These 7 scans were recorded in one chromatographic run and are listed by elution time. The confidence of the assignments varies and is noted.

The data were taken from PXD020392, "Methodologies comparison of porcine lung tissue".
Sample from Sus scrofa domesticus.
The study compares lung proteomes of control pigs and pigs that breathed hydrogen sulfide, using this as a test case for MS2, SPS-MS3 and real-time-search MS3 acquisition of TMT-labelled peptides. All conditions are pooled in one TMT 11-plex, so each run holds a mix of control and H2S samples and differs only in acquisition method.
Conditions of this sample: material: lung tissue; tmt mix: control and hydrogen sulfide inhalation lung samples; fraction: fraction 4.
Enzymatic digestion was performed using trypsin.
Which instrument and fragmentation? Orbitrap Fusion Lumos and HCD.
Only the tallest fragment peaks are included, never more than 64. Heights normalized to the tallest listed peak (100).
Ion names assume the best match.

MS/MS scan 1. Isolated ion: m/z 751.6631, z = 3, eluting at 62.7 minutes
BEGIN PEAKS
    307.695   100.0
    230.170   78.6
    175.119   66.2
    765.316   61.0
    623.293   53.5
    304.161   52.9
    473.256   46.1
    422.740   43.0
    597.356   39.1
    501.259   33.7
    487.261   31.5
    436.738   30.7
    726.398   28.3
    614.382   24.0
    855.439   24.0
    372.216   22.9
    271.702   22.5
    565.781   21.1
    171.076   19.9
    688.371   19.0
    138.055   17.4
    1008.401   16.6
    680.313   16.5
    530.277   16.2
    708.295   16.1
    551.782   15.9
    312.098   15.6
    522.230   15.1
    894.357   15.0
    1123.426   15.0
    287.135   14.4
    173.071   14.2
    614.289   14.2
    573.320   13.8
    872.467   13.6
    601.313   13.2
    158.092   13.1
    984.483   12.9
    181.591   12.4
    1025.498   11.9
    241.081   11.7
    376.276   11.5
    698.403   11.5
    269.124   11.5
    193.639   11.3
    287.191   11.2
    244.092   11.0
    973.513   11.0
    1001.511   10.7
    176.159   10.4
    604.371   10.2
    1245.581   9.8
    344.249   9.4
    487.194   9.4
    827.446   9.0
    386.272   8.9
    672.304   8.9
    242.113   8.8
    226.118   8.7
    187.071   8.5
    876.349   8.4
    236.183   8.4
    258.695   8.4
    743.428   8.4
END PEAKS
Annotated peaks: 307.695 -> b_3 2+, 230.170 -> whole tag, 175.119 -> y_1, 765.316 -> y_6, 623.293 -> b_8 2+, 304.161 -> y_2, 597.356 -> b_3-NH3, 501.259 -> b_6 2+, 436.738 -> b_5 2+, 726.398 -> b_4-NH3, 614.382 -> b_3, 855.439 -> b_5-NH3, 372.216 -> b_4 2+, 565.781 -> b_7 2+, 1008.401 -> y_8, 680.313 -> b_9 2+, 708.295 -> y_5, 522.230 -> y_3, 894.357 -> y_7, 1123.426 -> y_9, 287.135 -> y_2-NH3, 614.289 -> b_8-H2O 2+, 872.467 -> b_5, 158.092 -> y_1-NH3, 984.483 -> b_6-NH3, 193.639 -> b_1 2+, 244.092 -> NE internal, 973.513 -> a_6, 1001.511 -> b_6, 1245.581 -> b_8, 386.272 -> b_1, 187.071 -> EG internal, 876.349 -> y_7-H2O, 743.428 -> b_4
Peptide call: (+229.16)-RLDEEEEDNEGGEW(+31.99)ER
Estimated probability: 0.90
Theoretical neutral mass: 2251.9668 Da | Precursor neutral mass: 2251.967 Da

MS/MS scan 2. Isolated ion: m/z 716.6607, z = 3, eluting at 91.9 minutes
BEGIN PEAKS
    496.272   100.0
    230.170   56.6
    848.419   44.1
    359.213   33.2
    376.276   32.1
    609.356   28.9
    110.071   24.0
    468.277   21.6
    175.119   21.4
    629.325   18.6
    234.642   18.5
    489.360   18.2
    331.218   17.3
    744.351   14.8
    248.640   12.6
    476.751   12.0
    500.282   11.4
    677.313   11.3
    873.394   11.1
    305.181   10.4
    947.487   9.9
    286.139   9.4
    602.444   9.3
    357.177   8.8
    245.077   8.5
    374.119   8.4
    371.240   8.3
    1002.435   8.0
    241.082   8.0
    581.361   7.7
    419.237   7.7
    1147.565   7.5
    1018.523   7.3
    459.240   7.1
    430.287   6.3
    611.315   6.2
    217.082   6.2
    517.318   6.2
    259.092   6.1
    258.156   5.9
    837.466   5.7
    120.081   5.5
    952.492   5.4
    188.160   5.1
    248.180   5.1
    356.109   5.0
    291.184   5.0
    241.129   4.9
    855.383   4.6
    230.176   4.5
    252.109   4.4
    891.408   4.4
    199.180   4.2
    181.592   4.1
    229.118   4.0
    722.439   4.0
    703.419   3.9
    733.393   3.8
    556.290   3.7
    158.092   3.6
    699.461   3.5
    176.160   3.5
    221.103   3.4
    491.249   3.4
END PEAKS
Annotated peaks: 496.272 -> b_2, 230.170 -> whole tag, 359.213 -> b_1, 609.356 -> b_3, 110.071 -> imm(H), 468.277 -> a_2, 175.119 -> y_1, 629.325 -> y_5-CH4SO, 331.218 -> a_1, 744.351 -> y_6-CH4SO, 248.640 -> b_2 2+, 476.751 -> b_6 2+, 500.282 -> y_4-CH4SO, 873.394 -> y_7-CH4SO, 305.181 -> b_3 2+, 245.077 -> DE internal, 374.119 -> DEE internal, 371.240 -> y_3-CH4SO, 1002.435 -> y_8-CH4SO, 241.082 -> EE-H2O internal, 581.361 -> a_3, 419.237 -> b_5 2+, 217.082 -> DE-CO internal, 259.092 -> EE internal, 258.156 -> y_2-CH4SO, 837.466 -> b_5, 952.492 -> b_6, 356.109 -> DEE-H2O internal, 229.118 -> LD internal, 722.439 -> b_4, 158.092 -> y_1-NH3
Peptide call: (+229.16)-EHLLDDEEEDEEIM(+15.99)R with an M+1 precursor
Estimated probability: 0.99
Theoretical neutral mass: 2145.9575 Da | Precursor neutral mass: 2146.960 Da (M+1 peak)

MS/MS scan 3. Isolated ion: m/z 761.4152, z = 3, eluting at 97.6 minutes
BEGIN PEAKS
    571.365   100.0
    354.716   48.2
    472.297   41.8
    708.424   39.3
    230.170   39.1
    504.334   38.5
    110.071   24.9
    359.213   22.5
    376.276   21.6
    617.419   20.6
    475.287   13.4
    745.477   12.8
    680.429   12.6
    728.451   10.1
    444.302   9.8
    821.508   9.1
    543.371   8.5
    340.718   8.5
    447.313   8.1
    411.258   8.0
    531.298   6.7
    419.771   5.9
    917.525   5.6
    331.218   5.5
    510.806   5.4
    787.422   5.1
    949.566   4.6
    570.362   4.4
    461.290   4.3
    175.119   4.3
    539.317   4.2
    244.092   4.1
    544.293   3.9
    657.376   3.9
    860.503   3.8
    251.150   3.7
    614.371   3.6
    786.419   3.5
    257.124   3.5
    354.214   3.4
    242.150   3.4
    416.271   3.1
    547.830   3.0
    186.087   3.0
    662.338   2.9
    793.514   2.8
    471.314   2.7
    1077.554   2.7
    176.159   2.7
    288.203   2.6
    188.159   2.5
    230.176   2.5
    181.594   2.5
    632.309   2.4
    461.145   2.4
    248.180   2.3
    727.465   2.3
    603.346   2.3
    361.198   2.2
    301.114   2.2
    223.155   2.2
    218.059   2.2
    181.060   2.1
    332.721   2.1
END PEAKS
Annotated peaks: 571.365 -> b_3, 354.716 -> b_4 2+, 472.297 -> b_2, 708.424 -> b_4, 230.170 -> whole tag, 504.334 -> y_3, 110.071 -> imm(H), 359.213 -> b_1, 376.276 -> y_1, 617.419 -> y_4, 475.287 -> b_6 2+, 745.477 -> y_5, 680.429 -> a_4, 728.451 -> y_5-NH3, 444.302 -> a_2, 821.508 -> b_5, 543.371 -> a_3, 447.313 -> y_2, 411.258 -> b_5 2+, 917.525 -> y_7, 331.218 -> a_1, 510.806 -> b_7 2+, 949.566 -> b_6, 539.317 -> b_8 2+, 244.092 -> N(+0.98)Q internal, 860.503 -> y_6, 251.150 -> HI internal, 257.124 -> QAG internal, 242.150 -> IQ internal, 186.087 -> GQ internal, 793.514 -> a_5, 1077.554 -> y_8, 461.145 -> QC(+57.02)GN(+0.98) internal, 603.346 -> b_9 2+, 301.114 -> GN(+0.98)Q internal, 223.155 -> HI-CO internal, 218.059 -> C(+57.02)G internal
Peptide call: (+229.16)-EIVHIQAGQC(+57.02)GN(+0.98)QIGAK(+229.16)
Estimated probability: 0.50
Could also be: (+229.16)-EIVHLQAGQC(+57.02)GN(+0.98)QIGAK(+229.16) [0.50]
Precursor neutral mass: 2281.224 Da

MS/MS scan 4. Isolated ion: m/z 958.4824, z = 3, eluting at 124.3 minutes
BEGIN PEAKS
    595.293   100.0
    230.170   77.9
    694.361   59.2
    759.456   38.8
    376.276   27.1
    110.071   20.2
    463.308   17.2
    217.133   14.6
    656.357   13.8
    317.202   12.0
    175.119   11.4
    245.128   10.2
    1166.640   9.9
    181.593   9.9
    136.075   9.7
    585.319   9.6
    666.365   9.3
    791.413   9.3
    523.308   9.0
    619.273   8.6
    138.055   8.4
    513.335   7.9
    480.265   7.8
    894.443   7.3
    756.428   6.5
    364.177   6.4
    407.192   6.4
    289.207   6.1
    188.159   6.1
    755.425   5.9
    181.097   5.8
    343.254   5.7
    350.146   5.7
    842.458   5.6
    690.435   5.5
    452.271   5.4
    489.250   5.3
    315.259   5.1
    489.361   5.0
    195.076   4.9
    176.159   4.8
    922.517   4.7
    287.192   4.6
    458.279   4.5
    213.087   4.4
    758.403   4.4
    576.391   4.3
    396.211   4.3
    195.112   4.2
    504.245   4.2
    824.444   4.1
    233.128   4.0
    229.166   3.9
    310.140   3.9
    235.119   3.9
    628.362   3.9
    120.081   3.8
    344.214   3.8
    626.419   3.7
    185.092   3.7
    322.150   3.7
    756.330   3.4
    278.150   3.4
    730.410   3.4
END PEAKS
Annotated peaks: 595.293 -> b_3, 230.170 -> whole tag, 694.361 -> b_4, 759.456 -> y_5, 376.276 -> y_1, 110.071 -> imm(H), 463.308 -> y_2, 217.133 -> PF-CO internal, 317.202 -> b_1, 245.128 -> PF internal, 1166.640 -> y_8, 136.075 -> imm(Y), 666.365 -> a_4, 791.413 -> b_5, 480.265 -> b_2, 289.207 -> a_1, 350.146 -> PDH internal, 690.435 -> y_4, 452.271 -> a_2, 922.517 -> y_6, 213.087 -> PD internal, 576.391 -> y_3, 195.112 -> PP internal, 235.119 -> HP internal, 120.081 -> imm(F), 185.092 -> PD-CO internal
Peptide call: (+229.16)-SYDVPPPPM(+15.99)EPDHPFYS(-18.01)NISK(+229.16)
Estimated probability: 0.50
Could also be: (+229.16)-SYDVPP(+15.99)PPMEPDHPFYS(-18.01)NISK(+229.16) [0.10]; (+229.16)-SYDVPPP(+15.99)PMEPDHPFYS(-18.01)NISK(+229.16) [0.10]; (+229.16)-SYDVPPPP(+15.99)MEPDHPFYS(-18.01)NISK(+229.16) [0.10]
Precursor neutral mass: 2872.425 Da

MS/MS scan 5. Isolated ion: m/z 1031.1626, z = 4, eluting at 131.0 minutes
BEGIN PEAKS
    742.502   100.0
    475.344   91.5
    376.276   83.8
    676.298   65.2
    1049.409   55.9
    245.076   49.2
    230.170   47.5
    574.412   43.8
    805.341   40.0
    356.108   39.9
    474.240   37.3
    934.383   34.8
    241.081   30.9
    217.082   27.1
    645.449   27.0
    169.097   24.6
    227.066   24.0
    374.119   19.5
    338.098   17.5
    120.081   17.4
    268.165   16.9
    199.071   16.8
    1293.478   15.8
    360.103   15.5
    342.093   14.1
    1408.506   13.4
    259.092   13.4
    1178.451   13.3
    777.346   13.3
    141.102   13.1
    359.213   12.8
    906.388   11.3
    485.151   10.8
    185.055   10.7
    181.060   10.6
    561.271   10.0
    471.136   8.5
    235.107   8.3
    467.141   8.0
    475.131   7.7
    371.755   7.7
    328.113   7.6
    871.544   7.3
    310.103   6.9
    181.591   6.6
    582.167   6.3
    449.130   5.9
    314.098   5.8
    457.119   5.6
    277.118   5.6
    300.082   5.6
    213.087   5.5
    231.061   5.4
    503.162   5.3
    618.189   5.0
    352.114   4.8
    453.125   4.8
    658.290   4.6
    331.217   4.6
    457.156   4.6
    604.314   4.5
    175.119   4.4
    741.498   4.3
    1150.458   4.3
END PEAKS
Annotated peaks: 742.502 -> y_5, 475.344 -> y_2, 376.276 -> y_1, 676.298 -> b_4, 1049.409 -> b_7, 245.076 -> DE internal, 230.170 -> whole tag, 574.412 -> y_3, 805.341 -> b_5, 356.108 -> DEE-H2O internal, 474.240 -> b_2, 934.383 -> b_6, 241.081 -> EE-H2O internal, 217.082 -> SE internal, 645.449 -> y_4, 169.097 -> PA internal, 227.066 -> DE-H2O internal, 374.119 -> DEE internal, 120.081 -> imm(F), 268.165 -> PAV internal, 199.071 -> SE-H2O internal, 1293.478 -> b_9, 360.103 -> DED internal, 342.093 -> DED-H2O internal, 1408.506 -> b_10, 259.092 -> EE internal, 1178.451 -> b_8, 777.346 -> a_5, 141.102 -> PA-CO internal, 359.213 -> b_1, 906.388 -> a_6, 561.271 -> b_3, 475.131 -> DEDD internal, 371.755 -> y_5 2+, 871.544 -> y_6, 277.118 -> FE internal, 231.061 -> DD internal, 503.162 -> EEDE internal, 658.290 -> b_4-H2O, 331.217 -> a_1, 1150.458 -> a_8
Peptide call: (+229.16)-EDSDEEDEDDSEEDEEDEEEDEDDFEPAVVK(+229.16) with an M+1 precursor
Estimated probability: 0.99
Theoretical neutral mass: 4119.6137 Da | Precursor neutral mass: 4120.621 Da (M+1 peak)

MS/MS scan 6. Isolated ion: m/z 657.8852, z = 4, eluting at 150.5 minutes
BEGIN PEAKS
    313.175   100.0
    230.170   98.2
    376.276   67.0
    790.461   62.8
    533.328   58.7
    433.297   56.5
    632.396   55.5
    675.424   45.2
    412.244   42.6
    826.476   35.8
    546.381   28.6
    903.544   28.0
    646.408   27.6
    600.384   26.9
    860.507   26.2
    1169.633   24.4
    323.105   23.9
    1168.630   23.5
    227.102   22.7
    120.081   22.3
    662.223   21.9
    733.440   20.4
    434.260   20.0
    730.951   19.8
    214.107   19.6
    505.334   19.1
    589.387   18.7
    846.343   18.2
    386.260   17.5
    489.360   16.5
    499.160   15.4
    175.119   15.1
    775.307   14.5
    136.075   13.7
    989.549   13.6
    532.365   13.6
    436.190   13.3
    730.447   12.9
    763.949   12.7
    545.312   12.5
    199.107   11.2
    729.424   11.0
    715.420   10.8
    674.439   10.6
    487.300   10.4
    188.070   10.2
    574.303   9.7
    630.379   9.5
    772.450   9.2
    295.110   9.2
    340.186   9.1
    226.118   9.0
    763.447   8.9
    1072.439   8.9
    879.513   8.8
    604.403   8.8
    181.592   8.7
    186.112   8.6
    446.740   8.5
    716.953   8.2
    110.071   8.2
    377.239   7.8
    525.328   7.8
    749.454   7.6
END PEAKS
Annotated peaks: 230.170 -> whole tag, 533.328 -> b_3, 632.396 -> b_4, 826.476 -> y_7, 600.384 -> y_5, 860.507 -> b_6, 1169.633 -> y_11 isotope, 1168.630 -> y_11, 120.081 -> imm(F), 434.260 -> b_2, 730.951 -> b_9 2+ isotope, 505.334 -> a_3, 175.119 -> y_1, 989.549 -> b_7, 730.447 -> b_9 2+, 763.949 -> y_12 2+ isotope, 729.424 -> y_6, 715.420 -> DEIK(+229.16) internal, 487.300 -> y_4, 340.186 -> PEL internal, 763.447 -> y_12 2+, 604.403 -> a_4, 377.239 -> b_1
Peptide call: (+229.16)-FGVVLDEIK(+229.16)PSSAPELQAIR with an M+1 precursor
Estimated probability: 0.99
Theoretical neutral mass: 2626.5100 Da | Precursor neutral mass: 2627.512 Da (M+1 peak)

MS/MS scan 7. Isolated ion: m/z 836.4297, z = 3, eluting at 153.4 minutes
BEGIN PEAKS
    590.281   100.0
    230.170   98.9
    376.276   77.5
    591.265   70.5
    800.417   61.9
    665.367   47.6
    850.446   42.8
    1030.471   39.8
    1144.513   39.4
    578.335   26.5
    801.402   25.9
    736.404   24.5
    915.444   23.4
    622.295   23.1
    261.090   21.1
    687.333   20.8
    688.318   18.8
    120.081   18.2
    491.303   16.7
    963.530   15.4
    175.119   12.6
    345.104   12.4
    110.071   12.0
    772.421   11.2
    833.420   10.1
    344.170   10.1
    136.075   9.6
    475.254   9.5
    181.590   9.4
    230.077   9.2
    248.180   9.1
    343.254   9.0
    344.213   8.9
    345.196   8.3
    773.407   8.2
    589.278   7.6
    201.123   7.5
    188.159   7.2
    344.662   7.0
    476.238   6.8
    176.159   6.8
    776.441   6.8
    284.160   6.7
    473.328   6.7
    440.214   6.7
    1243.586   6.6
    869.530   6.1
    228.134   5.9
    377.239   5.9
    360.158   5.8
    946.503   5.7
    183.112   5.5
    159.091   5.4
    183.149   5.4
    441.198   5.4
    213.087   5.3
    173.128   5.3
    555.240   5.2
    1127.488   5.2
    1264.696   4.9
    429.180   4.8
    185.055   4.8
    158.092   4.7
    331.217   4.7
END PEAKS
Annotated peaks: 230.170 -> whole tag, 376.276 -> y_1, 591.265 -> b_3, 665.367 -> y_4, 850.446 -> y_6, 1030.471 -> b_7, 1144.513 -> b_8, 578.335 -> y_3, 801.402 -> b_5, 736.404 -> y_5, 915.444 -> b_6, 688.318 -> b_4, 491.303 -> y_2, 963.530 -> y_7, 833.420 -> y_6-NH3, 230.077 -> ND internal, 345.196 -> b_1, 773.407 -> a_5, 201.123 -> VT internal, 476.238 -> b_2, 440.214 -> DPLN internal, 1243.586 -> b_9, 228.134 -> LN internal, 946.503 -> y_7-NH3, 183.112 -> VT-H2O internal, 213.087 -> DP internal, 173.128 -> VT-CO internal, 1127.488 -> b_8-NH3, 1264.696 -> y_10
Peptide call: (+229.16)-N(+0.98)MDPLNDNVTSLLNASSDK(+229.16)
Estimated probability: 0.50
Could also be: (+229.16)-NMDPLN(+0.98)DNVTSLLNASSDK(+229.16) [0.45]
Precursor neutral mass: 2506.267 Da